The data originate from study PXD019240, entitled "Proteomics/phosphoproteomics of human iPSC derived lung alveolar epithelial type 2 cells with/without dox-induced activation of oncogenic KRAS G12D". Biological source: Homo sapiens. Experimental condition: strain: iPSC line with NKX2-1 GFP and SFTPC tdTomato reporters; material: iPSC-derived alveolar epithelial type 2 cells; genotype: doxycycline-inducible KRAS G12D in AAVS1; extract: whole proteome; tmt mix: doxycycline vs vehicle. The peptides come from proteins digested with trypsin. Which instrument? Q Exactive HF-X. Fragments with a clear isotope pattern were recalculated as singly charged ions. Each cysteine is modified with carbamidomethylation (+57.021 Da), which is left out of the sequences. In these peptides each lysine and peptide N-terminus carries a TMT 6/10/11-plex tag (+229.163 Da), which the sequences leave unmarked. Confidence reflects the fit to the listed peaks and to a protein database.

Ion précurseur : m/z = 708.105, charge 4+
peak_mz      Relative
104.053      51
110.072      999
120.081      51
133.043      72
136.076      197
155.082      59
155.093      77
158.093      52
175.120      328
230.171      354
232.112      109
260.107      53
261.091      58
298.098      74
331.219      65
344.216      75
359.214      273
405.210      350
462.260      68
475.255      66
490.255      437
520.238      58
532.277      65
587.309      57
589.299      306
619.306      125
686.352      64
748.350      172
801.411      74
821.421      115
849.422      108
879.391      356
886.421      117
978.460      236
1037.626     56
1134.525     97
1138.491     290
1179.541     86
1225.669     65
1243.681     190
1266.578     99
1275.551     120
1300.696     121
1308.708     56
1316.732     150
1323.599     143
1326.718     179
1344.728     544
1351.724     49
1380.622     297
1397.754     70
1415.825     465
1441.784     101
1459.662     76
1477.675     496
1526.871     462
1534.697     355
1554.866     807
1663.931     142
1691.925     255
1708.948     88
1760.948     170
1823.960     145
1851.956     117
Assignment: EMPPSDKTPLHCVMEVDTER
Match confidence: secure
Mods: only the fixed ones; Theoretical neutral mass: 2828.3913 Da; Matched intensity: 67%; Bond coverage: 16 of 19; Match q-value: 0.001; Protein's organism: Homo sapiens; Precursor neutral mass: 2828.391 Da
Fragment ions: [(104.05, "imm M"), (110.07, "imm H"), (133.04, "imm C(cam)"), (158.09, "y1-NH3"), (175.12, "y1"), (230.17, "tag ion"), (232.11, "internal CV-CO"), (260.11, "internal CV"), (261.09, "internal ME"), (298.10, "internal HC"), (331.22, "a1"), (359.21, "b1"), (405.21, "y3"), (462.26, "a2"), (490.26, "b2"), (520.24, "y4"), (587.31, "b3"), (619.31, "y5"), (748.35, "y6"), (879.39, "y7"), (886.42, "b6"), (978.46, "y8"), (1138.49, "y9"), (1225.67, "b7-H2O"), (1243.68, "b7"), (1275.55, "y10"), (1316.73, "a8"), (1326.72, "b8-H2O"), (1344.73, "b8"), (1441.78, "b9"), (1526.87, "a10"), (1554.87, "b10"), (1663.93, "a11"), (1691.93, "b11"), (1823.96, "a12"), (1851.96, "b12")]